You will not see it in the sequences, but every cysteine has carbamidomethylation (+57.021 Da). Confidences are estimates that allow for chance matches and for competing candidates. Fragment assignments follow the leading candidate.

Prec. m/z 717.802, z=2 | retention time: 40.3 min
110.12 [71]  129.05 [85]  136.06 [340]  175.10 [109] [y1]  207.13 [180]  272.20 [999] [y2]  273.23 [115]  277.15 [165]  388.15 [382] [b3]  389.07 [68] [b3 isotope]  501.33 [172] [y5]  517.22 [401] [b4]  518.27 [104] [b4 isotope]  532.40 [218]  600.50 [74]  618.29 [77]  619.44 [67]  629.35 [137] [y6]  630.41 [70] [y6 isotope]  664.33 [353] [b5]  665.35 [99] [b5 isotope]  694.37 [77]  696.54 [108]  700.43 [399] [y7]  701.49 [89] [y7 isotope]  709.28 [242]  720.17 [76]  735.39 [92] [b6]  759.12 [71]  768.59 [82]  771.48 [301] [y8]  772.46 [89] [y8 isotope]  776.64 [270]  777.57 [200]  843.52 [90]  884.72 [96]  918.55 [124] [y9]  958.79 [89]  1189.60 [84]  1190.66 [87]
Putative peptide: (pyro)-QEM(ox)EFAAQGGDPR (secure, 99%)
Molecular formula: C59H87N17O23S
Monoisotopic mass: 1433.5881 Da
Intensity explained: 57%
Cleavages seen: 8 of 12
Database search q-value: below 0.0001
Observed mass: 1433.589 Da

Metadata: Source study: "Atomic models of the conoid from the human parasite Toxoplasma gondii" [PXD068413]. Sample source (organism): Toxoplasma gondii. Digestion was done with trypsin. Data acquired on Orbitrap Eclipse. Fragment tolerance: 0.5 m/z.